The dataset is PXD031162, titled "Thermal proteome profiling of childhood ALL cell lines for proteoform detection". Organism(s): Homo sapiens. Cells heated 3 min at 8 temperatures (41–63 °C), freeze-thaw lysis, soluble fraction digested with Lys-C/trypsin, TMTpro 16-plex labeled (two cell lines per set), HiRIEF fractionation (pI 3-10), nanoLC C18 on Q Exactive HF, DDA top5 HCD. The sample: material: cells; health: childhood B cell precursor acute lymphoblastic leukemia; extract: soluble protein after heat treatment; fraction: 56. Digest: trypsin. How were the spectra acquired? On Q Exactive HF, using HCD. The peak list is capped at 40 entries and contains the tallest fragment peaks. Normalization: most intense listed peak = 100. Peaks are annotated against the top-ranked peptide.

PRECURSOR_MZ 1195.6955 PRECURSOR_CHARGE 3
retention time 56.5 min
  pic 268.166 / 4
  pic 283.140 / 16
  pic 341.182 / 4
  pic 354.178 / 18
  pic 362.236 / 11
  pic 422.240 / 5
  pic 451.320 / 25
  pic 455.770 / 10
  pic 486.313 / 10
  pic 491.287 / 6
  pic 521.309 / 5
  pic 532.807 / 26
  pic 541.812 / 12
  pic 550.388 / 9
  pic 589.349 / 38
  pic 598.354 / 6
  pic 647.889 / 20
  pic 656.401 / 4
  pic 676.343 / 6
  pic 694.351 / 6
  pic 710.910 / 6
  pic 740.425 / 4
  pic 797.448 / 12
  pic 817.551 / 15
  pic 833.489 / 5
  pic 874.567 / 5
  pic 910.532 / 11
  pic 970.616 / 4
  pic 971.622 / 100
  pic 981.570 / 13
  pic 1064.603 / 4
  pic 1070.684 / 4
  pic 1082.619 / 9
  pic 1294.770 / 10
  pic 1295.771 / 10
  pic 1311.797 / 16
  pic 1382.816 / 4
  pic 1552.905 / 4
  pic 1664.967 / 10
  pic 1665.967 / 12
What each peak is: 451.320 [y1 +K(+304.21)], 550.388 [y2 +V], 817.551 [y5 +PGL], 874.567 [y6 +G], 971.622 [y7 +P], 486.313 [y7++], 1070.684 [y8 +V], 1311.797 [y11 +PGS], 656.401 [y11++], 1664.967 [y15], 362.236 [b1 +(+304.21)-G], 740.425 [b5], 797.448 [b6 +G], 910.532 [b7 +I], 981.570 [b8 +A], 1082.619 [b9 +T], 1294.770 [b11 +LV], 647.889 [y11-NH3++], 1064.603 [b9-H2O], 268.166 [internal IPG], 283.140 [internal PGQ], 341.182 [internal PGSV], 354.178 [internal PGQA], 422.240 [internal PGPGL], 521.309 [internal PGPGLV], 1295.771 [b11 M+1], 1665.967 [y15 M+1]
Best hit: (+304.21)-GPPPSGIATLVSGIAGGAIPGQAPGSVPGPGLVK(+304.21)
Assignment confidence: 90%
Modifications: a TMTpro tag on the N-terminus and a TMTpro tag on K34; Molecular formula: C150[13C]14H272N38[15N]4O46; Monoisotopic mass: 3584.0587 Da; Share of listed intensity explained: 73%; Backbone bonds with an ion: 15 of 33; Protein: Isoform 3 of Dynactin subunit 1 (DCTN1, Q14203-3); Residues: 1013-1046; Species: Homo sapiens; Neutral mass: 3584.065 Da